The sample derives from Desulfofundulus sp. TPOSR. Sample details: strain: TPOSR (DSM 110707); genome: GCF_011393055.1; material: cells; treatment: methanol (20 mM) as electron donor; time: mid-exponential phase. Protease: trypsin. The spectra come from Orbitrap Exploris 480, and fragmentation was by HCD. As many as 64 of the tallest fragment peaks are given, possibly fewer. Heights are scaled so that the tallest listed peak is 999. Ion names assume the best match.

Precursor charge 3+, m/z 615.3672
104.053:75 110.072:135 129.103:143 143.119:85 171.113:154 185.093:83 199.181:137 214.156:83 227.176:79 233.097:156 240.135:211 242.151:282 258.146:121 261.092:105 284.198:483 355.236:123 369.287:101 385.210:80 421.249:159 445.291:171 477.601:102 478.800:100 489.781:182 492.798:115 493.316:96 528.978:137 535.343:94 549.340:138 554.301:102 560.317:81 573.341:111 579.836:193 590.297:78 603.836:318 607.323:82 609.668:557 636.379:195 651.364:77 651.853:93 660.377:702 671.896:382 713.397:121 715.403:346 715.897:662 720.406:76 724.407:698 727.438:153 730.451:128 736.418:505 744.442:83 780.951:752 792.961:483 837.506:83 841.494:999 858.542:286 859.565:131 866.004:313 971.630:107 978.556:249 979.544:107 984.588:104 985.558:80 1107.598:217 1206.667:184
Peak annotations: y(4) (445.291), y(5) (560.317), y(7) (744.442), y(8) (841.494), y(8)^2 (421.249), y(9) (978.556), y(9)^2 (489.781), y(10) (1107.598), y(10)^2 (554.301), y(11) (1206.667), y(11)^2 (603.836), y(12)^2 (660.377), y(13)^2 (724.407), y(14)^2 (780.951), y(16)^2 (866.004), b(2) (171.113), b(3) (284.198), y(1)-H2O (129.103), y(13)-H2O^2 (715.403), y(13)-NH3^2 (715.897), a(2) (143.119), int II-CO (199.181), int IQ-CO (214.156), int II (227.176), int IQ (242.151), int IIQ (355.236), immonium H (110.072)
Matches:
1. LGIIQIVEHPALDAARK (99%)
Molecular formula: C83H142N24O23
Monoisotopic mass: 1843.0680 Da
Intensity explained: 58%
Residues whose order the peaks leave open: A11-L12, A14-K17